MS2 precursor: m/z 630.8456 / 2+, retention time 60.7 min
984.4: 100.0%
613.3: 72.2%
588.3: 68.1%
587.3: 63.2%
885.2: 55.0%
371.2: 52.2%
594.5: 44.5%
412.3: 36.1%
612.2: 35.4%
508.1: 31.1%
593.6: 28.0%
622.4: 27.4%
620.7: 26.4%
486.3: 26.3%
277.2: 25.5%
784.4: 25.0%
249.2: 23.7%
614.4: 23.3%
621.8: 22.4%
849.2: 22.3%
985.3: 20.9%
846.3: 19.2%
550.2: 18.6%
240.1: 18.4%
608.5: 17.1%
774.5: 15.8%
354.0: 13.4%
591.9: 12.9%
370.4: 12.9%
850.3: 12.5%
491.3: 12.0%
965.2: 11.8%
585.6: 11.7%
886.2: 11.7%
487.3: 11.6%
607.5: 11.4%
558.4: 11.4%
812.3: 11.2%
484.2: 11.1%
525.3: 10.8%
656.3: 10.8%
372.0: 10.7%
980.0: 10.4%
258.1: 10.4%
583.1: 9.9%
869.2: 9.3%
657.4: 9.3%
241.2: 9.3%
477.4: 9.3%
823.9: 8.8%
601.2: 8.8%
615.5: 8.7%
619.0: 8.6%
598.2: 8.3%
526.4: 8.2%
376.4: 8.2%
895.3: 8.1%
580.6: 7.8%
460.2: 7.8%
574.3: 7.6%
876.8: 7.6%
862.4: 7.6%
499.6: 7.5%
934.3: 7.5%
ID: YIVTC(cam)VIMQK(+6) - probable, 95%
Modified residues: carbamidomethylation on C5 and a heavy SILAC label on K10; Monoisotopic mass: 1259.6713 Da; Precursor mass error: +4.2 ppm; Intensity explained: 25%; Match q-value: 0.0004; Measured neutral mass: 1259.677 Da; Order not shown by the fragments: Y1-I2, C5-V6, M8-K10
Labelled peaks:
a(2)	249.2
b(2)	277.2
y(3)	412.3
b(4)-NH3	460.2
b(4)	477.4
y(4)	525.3
y(6)	784.4
y(7)	885.2
y(7) 13C	886.2
y(8)	984.4
y(8) 13C	985.3

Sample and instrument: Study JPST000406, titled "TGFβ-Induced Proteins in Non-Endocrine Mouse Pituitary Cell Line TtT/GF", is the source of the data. Biological source: Mus musculus. Sample conditions: strain: TtT/GF; material: cultured cells; silac mix: vehicle (light) and SB431542 TGFβ receptor I inhibitor (heavy); fraction: fraction 21. Protein cleavage by trypsin. Instrument: LTQ Orbitrap. Fragments were measured at unit resolution, so match them within 0.5 m/z.